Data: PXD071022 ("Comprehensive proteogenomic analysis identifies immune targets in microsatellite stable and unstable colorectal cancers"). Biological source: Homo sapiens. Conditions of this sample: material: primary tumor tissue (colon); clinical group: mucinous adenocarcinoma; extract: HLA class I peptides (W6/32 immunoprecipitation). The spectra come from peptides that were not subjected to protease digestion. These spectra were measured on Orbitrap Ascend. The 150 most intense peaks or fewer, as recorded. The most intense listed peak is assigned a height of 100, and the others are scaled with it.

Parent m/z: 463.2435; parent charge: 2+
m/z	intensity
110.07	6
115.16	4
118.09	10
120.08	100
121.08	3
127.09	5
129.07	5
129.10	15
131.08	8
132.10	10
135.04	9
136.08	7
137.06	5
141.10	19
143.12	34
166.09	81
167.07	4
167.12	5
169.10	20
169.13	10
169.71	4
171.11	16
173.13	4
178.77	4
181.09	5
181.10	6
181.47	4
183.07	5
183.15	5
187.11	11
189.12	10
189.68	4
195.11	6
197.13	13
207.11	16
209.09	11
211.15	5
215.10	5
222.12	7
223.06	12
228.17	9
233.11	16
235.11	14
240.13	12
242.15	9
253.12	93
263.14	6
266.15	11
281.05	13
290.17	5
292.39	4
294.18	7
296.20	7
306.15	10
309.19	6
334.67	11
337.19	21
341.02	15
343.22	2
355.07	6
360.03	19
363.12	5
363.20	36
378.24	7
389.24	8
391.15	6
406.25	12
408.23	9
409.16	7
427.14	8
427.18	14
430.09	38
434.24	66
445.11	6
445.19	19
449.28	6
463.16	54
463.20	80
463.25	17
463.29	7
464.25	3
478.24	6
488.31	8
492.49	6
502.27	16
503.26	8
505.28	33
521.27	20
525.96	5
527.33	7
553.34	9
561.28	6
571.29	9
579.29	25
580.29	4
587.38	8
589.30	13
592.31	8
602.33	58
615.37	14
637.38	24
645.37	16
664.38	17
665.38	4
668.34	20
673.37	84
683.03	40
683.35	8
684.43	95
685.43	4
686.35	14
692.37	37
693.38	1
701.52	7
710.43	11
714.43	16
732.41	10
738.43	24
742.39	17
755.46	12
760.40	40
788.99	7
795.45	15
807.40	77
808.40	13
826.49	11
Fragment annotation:
166.09,y(1) +F
253.12,y(2) +S
589.30,y(6)
686.35,y(7) +P
169.10,b(2) +AP
240.13,b(3) +A
337.19,b(4) +P
434.24,b(5) +P
602.33,b(7) +PA
673.37,b(8) +A
760.40,b(9) +S
235.11,y(2)-H2O
306.15,y(3)-H2O
571.29,y(6)-H2O
668.34,y(7)-H2O
222.12,b(3)-H2O
742.39,b(9)-H2O
141.10,a(2)
309.19,a(4)
406.25,a(5)
645.37,a(8)
732.41,a(9)
266.15,int. PAP
363.20,int. PAPP
521.27,int. PPPAAS
120.08,F immonium
121.08,F immonium 13C
First choice: APAPPPAASF
Conf.: confident
Modified residues: none
Mass error: +2.1 ppm
Explained intensity: 39%
Backbone bonds with an ion: 7 of 9
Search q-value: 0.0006
Protein: Fatty acid 2-hydroxylase (FA2H, Q7L5A8)
Protein positions: 2-11
Protein's organism: Homo sapiens
Neutral mass: 924.472 Da
Residues whose order the peaks leave open: A1-P2, P6-A7